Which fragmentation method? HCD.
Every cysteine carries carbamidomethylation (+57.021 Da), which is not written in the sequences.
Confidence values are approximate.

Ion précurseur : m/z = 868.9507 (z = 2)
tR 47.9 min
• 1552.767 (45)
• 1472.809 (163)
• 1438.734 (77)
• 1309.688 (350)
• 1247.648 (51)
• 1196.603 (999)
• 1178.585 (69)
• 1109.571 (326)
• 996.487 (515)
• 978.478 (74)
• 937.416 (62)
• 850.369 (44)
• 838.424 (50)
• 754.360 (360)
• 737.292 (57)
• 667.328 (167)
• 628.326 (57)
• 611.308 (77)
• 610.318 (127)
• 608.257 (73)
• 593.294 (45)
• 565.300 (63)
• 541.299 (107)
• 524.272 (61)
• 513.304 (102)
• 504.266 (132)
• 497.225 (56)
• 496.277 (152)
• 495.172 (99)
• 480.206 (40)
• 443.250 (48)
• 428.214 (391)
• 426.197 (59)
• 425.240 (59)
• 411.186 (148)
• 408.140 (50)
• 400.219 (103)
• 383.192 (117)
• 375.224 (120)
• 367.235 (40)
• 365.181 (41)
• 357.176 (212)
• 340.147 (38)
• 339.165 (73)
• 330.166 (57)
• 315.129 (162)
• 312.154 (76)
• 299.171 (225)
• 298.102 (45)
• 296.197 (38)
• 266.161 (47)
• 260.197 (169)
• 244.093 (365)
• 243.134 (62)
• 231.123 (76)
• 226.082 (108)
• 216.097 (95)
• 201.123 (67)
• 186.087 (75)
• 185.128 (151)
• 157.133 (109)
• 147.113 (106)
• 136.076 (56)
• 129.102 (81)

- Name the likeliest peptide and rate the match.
  LANELSIELSYEDIK 99%

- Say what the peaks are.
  {"y10": 1196.603, "y8": 996.487, "b4": 428.214, "NE internal": 244.093, "y6": 754.360, "y11": 1309.688, "y9": 1109.571, "b3": 299.171, "NEL internal": 357.176, "y2": 260.197, "y5": 667.328, "ANE internal": 315.129, "b2": 185.128, "b4-NH3": 411.186, "y4": 504.266, "b6-H2O": 610.318, "y3": 375.224, "a2": 157.133, "NE-H2O internal": 226.082, "b5": 541.299, "y1": 147.113, "a4": 400.219, "a5": 513.304, "SYED internal": 495.172, "NE-CO internal": 216.097, "y1-H2O": 129.102, "b6-NH3": 611.308, "y12": 1438.734, "ELS-H2O internal": 312.154, "AN internal": 186.087, "y8-H2O": 978.478, "NEL-H2O internal": 339.165, "y10-H2O": 1178.585, "LS internal": 201.123, "EL internal": 243.134, "b5-NH3": 524.272, "ELS internal": 330.166, "b6": 628.326, "immonium Y": 136.076, "YED internal": 408.140, "ELSI internal": 443.250, "y13": 1552.767}

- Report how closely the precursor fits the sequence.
  Calculated m/z 868.9513 implies an error of -0.7 ppm.